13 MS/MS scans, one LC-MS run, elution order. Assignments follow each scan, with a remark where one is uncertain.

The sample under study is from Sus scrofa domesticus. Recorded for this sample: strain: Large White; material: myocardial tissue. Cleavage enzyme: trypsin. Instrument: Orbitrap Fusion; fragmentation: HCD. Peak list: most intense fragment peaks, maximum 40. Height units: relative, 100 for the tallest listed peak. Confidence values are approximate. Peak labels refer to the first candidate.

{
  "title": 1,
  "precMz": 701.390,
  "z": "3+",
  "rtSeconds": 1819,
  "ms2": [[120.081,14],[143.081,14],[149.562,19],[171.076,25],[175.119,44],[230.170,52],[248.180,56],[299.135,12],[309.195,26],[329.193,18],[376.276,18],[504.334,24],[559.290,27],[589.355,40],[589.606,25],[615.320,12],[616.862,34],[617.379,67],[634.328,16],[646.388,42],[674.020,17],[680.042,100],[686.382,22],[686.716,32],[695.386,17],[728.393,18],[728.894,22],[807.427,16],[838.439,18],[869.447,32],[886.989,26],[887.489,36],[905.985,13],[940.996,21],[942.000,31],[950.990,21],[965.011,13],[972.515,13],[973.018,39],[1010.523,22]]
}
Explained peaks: no assignments
Peptide: no reliable match

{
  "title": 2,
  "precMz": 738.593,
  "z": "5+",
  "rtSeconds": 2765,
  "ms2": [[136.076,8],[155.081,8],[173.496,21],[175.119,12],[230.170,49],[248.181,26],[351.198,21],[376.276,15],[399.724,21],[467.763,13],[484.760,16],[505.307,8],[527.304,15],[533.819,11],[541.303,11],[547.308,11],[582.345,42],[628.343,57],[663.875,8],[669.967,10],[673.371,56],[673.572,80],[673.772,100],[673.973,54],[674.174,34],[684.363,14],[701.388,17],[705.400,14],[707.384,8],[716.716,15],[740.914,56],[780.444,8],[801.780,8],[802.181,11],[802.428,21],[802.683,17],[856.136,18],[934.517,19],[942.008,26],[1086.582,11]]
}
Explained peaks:
m/z 740.914: y10++
m/z 230.170: tag ion
m/z 527.304: y6++
m/z 175.119: y1
m/z 136.076: imm(Y)
Peptide: [TMT6plex]-IGVVIAAYM[Oxidation]HYSNISASADQALDRFAM[Oxidation]K[TMT6plex]R
Reliability: doubtful

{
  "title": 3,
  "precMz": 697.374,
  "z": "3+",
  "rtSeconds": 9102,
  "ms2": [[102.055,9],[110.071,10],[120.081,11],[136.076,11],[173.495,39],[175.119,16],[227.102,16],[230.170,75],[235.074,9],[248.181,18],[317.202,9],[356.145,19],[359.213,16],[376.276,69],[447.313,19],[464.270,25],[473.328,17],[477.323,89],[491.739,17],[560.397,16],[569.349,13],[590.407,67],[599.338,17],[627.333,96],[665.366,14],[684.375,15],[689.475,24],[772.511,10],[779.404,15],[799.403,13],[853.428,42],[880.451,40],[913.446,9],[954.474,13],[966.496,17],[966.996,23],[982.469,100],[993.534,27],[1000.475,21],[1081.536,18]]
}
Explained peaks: no assignments
Peptide: none found
Seems to contain ions of: [TMT6plex]-SFYPEEVSSM[Oxidation]VLTK[TMT6plex]/3 at m/z 697.71, with y1 376.276, b2 464.270, y2 477.323, y3 590.407, b3 627.333, y4 689.475, b5 853.428, b6 982.469, b7 1081.536

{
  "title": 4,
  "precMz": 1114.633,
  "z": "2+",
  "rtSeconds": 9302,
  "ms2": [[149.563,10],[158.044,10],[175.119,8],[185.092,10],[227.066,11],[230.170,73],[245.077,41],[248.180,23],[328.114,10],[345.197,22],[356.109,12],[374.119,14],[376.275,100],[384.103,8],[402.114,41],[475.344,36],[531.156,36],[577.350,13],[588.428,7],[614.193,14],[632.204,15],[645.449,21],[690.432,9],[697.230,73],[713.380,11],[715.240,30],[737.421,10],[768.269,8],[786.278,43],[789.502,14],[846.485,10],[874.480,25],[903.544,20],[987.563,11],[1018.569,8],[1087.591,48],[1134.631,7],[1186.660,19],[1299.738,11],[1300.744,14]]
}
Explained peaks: no assignments
Peptide: none found

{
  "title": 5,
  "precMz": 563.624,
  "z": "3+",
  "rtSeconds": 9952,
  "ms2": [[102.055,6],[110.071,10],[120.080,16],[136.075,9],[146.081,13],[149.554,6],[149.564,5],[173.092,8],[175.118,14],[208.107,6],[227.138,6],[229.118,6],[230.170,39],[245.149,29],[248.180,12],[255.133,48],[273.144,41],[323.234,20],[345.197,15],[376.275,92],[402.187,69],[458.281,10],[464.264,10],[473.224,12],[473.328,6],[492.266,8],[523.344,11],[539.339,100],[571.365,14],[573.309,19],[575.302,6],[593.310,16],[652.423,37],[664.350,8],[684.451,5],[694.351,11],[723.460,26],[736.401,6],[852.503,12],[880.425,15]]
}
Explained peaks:
m/z 376.275: y1
m/z 230.170: tag ion
m/z 723.460: y4
m/z 120.080: imm(F)
m/z 473.224: b4
m/z 102.055: a1
Peptide: [Acetyl]-SETLSTSSMSFIK[TMT6plex]
Reliability: tentative

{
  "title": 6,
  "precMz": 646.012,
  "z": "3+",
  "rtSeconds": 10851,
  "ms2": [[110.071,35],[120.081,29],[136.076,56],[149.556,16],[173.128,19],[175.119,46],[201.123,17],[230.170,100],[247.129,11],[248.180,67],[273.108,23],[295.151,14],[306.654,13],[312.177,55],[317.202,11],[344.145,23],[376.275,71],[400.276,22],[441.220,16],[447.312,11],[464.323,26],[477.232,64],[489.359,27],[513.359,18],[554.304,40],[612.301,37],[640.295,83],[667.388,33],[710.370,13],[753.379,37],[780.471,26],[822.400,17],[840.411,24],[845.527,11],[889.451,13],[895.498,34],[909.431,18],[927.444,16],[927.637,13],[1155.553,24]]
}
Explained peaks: no assignments
Peptide: unassigned
Seems to contain ions of: [TMT6plex]-SC[Carbamidomethyl]YLSSLDLLLEHR/3 at m/z 645.68, with y1 175.119, y2 312.177, y3 441.220, b2 477.232, y4 554.304, b3 640.295, y5 667.388, b4 753.379, y6 780.471, b5 840.411, y7 895.498, b6 927.444, b8 1155.553

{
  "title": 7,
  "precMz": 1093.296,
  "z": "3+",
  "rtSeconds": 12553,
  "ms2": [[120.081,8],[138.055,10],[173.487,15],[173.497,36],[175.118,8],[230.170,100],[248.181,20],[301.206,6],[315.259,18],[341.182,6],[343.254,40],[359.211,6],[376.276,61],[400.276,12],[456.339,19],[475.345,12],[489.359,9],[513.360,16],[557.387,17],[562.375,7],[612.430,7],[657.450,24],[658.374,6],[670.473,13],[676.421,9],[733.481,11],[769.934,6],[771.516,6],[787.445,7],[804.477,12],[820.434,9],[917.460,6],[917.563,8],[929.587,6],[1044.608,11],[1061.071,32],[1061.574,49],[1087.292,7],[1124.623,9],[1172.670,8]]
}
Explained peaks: no assignments
Peptide: none found

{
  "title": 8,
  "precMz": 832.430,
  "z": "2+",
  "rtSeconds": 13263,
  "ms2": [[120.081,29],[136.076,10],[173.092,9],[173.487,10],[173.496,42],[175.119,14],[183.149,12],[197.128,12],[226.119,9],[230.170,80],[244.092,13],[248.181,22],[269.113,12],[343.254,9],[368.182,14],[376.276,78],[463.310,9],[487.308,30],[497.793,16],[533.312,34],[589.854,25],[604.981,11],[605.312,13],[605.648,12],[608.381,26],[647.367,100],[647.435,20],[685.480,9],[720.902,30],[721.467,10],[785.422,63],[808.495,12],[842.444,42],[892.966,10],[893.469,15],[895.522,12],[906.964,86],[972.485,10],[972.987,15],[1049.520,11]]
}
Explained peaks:
m/z 230.170: tag ion
m/z 842.444: b6
m/z 120.081: imm(F)
m/z 893.469: y8
m/z 175.119: y1
m/z 343.254: b1
Peptide: [TMT6plex]-ISPEDAGFAESRR
Reliability: tentative

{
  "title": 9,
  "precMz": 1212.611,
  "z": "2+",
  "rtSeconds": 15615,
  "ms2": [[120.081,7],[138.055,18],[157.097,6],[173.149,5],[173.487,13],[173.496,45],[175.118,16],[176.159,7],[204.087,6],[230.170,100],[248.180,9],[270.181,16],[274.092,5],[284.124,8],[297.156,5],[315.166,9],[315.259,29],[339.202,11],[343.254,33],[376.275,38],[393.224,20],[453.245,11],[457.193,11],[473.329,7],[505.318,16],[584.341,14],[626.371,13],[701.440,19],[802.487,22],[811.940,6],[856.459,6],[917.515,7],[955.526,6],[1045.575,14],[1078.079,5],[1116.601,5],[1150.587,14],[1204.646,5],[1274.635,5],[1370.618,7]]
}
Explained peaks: no assignments
Peptide: no confident match

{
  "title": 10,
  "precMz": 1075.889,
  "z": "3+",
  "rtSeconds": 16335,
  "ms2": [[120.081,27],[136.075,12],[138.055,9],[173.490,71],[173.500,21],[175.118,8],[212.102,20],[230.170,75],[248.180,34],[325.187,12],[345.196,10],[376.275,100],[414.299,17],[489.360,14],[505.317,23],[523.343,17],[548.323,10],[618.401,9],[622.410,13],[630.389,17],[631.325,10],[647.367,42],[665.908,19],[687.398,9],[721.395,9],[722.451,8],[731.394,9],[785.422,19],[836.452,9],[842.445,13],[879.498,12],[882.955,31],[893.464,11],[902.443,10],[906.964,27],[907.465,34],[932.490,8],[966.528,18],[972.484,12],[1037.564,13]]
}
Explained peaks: no assignments
Peptide: none found

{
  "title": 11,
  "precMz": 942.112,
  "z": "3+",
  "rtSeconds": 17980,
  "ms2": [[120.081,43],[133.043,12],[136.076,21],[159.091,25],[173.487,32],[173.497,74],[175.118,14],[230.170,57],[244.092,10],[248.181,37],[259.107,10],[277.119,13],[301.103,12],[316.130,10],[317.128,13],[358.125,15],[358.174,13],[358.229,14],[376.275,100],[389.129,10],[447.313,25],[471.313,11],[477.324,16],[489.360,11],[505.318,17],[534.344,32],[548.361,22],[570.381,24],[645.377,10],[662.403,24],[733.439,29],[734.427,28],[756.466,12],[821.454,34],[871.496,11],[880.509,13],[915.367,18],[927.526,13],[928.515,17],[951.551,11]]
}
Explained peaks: no assignments
Peptide: no reliable match
Seems to contain ions of: [TMT6plex]-QIVWNGPVGVFEWEAFAQGTK[TMT6plex]/3 at m/z 941.17, with y1 376.275, b2 471.313, y2 477.324, y3 534.344, b3 570.381, y4 662.403, y5 733.439, b4 756.466, y6 880.509, b6 927.526, y7 951.551

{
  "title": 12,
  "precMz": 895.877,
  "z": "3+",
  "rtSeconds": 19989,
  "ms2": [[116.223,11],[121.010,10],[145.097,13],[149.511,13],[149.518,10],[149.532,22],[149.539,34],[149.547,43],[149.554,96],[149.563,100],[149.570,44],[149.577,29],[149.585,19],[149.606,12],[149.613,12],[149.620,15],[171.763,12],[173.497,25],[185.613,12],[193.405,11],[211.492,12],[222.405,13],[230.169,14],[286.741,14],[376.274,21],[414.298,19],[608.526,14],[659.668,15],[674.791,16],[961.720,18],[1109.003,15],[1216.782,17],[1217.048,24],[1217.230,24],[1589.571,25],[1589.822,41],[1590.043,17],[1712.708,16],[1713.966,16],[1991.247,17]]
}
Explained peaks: no assignments
Peptide: no confident match

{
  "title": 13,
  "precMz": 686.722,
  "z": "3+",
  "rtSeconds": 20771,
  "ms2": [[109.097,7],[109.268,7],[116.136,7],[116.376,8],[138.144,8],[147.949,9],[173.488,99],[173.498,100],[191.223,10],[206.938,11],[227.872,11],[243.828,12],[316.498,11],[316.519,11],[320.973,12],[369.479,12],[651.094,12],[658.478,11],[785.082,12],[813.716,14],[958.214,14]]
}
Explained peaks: no assignments
Peptide: none found